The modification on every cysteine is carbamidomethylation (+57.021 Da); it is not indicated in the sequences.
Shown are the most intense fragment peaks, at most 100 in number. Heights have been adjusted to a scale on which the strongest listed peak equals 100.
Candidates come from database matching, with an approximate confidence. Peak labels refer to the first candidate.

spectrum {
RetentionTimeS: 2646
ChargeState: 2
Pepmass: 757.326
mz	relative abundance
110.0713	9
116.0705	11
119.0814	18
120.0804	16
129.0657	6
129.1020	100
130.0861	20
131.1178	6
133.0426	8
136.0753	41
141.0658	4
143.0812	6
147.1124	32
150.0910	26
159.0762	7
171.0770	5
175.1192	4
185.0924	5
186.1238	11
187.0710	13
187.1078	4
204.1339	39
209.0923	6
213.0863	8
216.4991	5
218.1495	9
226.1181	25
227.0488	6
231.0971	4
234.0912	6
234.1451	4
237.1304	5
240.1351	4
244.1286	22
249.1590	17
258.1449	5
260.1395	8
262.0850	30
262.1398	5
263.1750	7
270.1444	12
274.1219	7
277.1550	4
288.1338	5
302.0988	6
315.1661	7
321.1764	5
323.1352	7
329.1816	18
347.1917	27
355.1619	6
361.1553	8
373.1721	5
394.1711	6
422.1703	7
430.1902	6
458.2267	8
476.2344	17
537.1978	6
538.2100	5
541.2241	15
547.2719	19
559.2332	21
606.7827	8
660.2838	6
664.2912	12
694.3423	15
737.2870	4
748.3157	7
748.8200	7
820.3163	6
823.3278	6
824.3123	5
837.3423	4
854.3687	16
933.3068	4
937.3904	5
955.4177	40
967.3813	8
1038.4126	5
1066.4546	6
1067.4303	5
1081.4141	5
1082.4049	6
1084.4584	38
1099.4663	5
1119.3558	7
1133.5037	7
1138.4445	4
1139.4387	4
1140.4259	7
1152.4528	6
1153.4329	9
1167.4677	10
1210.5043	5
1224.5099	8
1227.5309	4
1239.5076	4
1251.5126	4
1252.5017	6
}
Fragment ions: Imm-F (120.08), y1-H2O (129.10), y1-NH3 (130.09), Imm-C(cam) (133.04), y1 (147.11), a2 (159.08), y2-H2O (186.12), b2 (187.07), y2-NH3 (187.11), y2 (204.13), int ET-H2O (213.09), int ET (231.10), int TC-CO (234.09), int KE-H2O (240.14), int DK (244.13), int KE (258.14), int TC (262.09), b3 (302.10), y3-H2O (329.18), y3 (347.19), int DKE-H2O (355.16), int DKE (373.17), b4 (430.19), y4-H2O (458.23), y4 (476.23), b5-H2O (541.22), y5 (547.27), b5 (559.23), y10++ (606.78), b6 (660.28), y11++ (664.29), y6 (694.34), parent-H2O++ (748.32), parent-NH3++ (748.82), b7 (820.32), y7-NH3 (837.34), y7 (854.37), y8 (955.42), b8 (967.38), b9 (1038.41), y9-H2O (1066.45), y9-NH3 (1067.43), y9 (1084.46), b10 (1167.47)
Putative peptide: ADDKETCFAEE[+14.0157]GK - 90%
Monoisotopic mass: 1512.6402 Da
Backbone bonds with an ion: 11 of 12
Protein match: Albumin (ALB, P02768)
Position in protein: 585-597
Observed mass: 1512.637 Da

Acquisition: Source organism: Homo sapiens. The protease used was trypsin. Analysis was carried out on Q Exactive HF.